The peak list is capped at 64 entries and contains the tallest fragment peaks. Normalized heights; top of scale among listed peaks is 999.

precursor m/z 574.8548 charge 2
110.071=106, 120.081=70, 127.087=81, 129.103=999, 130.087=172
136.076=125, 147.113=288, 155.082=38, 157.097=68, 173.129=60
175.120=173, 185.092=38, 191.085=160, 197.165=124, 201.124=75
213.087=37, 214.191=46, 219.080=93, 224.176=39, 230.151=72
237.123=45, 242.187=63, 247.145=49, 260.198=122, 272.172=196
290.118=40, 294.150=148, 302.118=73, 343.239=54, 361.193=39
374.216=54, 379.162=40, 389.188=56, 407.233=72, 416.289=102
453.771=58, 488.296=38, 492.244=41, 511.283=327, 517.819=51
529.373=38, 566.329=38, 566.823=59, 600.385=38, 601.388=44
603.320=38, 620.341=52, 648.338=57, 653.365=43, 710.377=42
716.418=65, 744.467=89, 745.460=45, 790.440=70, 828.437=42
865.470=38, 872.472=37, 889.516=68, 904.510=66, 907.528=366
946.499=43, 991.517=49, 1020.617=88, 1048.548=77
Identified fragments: {"y1 +K": 147.113, "y2 +I": 260.198, "y4 +GV": 416.289, "y5 +I": 529.373, "y7 +SQ": 744.467, "y8 +Y": 907.528, "y9 +I": 1020.617, "b2 +KI": 242.187, "b5 +YSQ": 620.341, "b8 +IGV": 889.516, "y1-18": 129.103, "y1-17": 130.087, "b2-18": 224.176, "b5-17": 603.320, "a2": 214.191, "internal YSQ": 379.162, "internal IYSQ": 492.244, "imm. Y": 136.076}
Shortlist: {"KIYSQIGVIK": "65%", "KIYSQLGVIK": "30%"}
Leucine and isoleucine cannot be told apart here.
Precursor neutral mass: 1147.695 Da

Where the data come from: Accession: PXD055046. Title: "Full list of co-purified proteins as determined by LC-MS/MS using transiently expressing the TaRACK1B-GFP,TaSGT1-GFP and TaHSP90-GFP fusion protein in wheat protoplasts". Sample source (organism): Triticum aestivum. Sample conditions: material: protoplasts; genotype: transient expression of TaSGT1-GFP; treatment: bait TaSGT1-GFP; time: 16 h after transfection; extract: immunoprecipitation eluate. The proteins underwent trypsin digestion. Fragmented using HCD.